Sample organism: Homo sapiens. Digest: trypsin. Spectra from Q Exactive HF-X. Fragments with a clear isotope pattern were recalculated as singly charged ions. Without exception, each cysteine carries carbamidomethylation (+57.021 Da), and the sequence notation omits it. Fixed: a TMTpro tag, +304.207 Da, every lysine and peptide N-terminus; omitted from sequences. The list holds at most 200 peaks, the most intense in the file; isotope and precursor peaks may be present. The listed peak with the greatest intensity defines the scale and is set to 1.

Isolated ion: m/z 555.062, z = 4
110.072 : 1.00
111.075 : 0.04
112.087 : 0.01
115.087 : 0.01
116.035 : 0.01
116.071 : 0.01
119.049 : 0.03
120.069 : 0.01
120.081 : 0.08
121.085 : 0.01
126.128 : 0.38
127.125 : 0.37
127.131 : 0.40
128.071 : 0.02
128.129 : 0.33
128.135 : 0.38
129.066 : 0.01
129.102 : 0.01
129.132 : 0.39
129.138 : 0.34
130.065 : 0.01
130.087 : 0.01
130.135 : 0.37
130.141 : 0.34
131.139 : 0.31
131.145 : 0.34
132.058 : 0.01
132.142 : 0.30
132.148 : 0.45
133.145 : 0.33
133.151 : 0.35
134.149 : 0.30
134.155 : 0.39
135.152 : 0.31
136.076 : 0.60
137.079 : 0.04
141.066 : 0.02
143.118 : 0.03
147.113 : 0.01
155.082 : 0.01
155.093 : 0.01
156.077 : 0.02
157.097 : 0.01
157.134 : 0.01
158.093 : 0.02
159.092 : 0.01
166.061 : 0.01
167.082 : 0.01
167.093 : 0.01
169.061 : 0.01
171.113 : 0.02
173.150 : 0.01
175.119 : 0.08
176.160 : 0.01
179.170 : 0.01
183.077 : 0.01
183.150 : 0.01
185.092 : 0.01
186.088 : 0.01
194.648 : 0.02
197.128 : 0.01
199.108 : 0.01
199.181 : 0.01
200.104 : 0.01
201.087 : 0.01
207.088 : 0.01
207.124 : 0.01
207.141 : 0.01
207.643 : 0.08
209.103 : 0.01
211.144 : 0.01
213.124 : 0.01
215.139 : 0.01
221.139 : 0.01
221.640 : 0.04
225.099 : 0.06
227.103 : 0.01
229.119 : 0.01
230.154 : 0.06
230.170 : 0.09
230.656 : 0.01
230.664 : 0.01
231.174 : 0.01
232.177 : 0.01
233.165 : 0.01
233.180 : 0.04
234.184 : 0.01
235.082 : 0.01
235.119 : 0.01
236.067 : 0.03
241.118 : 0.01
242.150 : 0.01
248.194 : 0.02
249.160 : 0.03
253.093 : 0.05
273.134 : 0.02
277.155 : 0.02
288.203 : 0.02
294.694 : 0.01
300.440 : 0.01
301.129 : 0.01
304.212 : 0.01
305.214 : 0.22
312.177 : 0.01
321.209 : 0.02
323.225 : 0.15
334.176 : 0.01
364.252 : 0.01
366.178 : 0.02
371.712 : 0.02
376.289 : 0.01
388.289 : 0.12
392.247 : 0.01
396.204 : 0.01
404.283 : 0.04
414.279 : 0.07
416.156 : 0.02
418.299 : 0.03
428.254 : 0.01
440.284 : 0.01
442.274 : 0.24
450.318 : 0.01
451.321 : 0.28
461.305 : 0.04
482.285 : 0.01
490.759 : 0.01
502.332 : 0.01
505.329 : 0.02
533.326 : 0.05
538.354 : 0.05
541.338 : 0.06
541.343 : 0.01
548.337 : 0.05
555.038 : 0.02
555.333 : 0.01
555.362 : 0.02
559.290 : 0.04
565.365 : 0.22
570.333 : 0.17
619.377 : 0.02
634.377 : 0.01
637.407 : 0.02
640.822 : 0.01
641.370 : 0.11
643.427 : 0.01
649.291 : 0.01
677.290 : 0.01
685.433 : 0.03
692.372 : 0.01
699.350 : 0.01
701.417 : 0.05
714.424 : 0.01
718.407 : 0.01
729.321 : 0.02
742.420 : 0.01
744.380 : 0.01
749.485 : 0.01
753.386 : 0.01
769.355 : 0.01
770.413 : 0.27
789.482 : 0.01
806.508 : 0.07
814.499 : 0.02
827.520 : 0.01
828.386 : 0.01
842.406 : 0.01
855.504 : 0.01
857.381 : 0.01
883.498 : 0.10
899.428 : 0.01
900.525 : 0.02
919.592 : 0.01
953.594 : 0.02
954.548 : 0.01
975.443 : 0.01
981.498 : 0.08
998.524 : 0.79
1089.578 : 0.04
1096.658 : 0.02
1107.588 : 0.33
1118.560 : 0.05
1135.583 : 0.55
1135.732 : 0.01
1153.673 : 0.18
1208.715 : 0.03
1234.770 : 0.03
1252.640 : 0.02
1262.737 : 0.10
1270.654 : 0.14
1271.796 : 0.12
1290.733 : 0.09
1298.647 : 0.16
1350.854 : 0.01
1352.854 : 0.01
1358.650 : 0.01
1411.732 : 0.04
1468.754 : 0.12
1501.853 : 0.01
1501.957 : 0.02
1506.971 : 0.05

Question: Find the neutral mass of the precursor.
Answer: By the relation M = (m/z − 1.00728) × 4, M is 2216.219 Da.

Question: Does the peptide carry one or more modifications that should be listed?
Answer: Yes, as follows: deamidation on Q4.

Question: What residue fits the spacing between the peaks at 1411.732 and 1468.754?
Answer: Peak-to-peak difference 57.022; matches glycine (G), residue mass 57.021.

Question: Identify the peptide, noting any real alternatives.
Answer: HQAQ[Deamidated]IDHYLGLANK - 0.99

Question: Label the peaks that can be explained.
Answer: 110.072 = H immonium | 111.075 = H immonium isotope | 126.128 = reporter | 127.125 = reporter | 127.131 = reporter | 128.129 = reporter | 128.135 = reporter | 129.132 = reporter | 129.138 = reporter | 130.135 = reporter | 130.141 = reporter | 131.139 = reporter | 131.145 = reporter | 132.142 = reporter | 132.148 = reporter | 133.145 = reporter | 133.151 = reporter | 134.149 = reporter | 134.155 = reporter | 135.152 = reporter | 136.076 = Y immonium | 137.079 = Y immonium isotope | 143.118 = internal LG-CO | 158.093 = internal AN-CO | 171.113 = internal LG | 186.088 = internal AN | 200.104 = internal QA | 201.087 = internal AQ[Deamidated] | 221.640 = b(1)^2+ | 225.099 = internal DH-CO | 229.119 = internal ID | 242.150 = internal GLA | 253.093 = internal DH | 273.134 = internal HY-CO | 277.155 = b(2)-NH3^2+ | 301.129 = internal HY | 305.214 = whole tag | 334.176 = internal YLG | 366.178 = internal IDH | 414.279 = a(1) | 416.156 = internal DHY | 442.274 = b(1) | 451.321 = y(1) | 490.759 = b(6)-H2O^2+ | 548.337 = y(2)-NH3 | 559.290 = b(7)-H2O^2+ | 565.365 = y(2) | 570.333 = b(2) | 619.377 = y(3)-NH3 | 640.822 = b(8)-H2O^2+ | 641.370 = b(3) | 742.420 = a(4) | 749.485 = y(4) | 753.386 = b(4)-NH3 | 770.413 = b(4) | 789.482 = y(5)-NH3 | 806.508 = y(5) | 855.504 = a(5) | 883.498 = b(5) | 919.592 = y(6) | 981.498 = b(6)-NH3 | 998.524 = b(6) | 1107.588 = a(7) | 1118.560 = b(7)-NH3 | 1135.583 = b(7) | 1270.654 = a(8) | 1298.647 = b(8) | 1411.732 = b(9) | 1468.754 = b(10)

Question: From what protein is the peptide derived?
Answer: Reticulon-4 (RTN4, Q9NQC3), residues 1158 to 1171.

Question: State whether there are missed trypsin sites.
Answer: None present.

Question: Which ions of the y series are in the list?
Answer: y1, y2, y4, y5 and y6.

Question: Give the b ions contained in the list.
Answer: b1, b2, b3, b4, b5, b6, b7, b8, b9 and b10.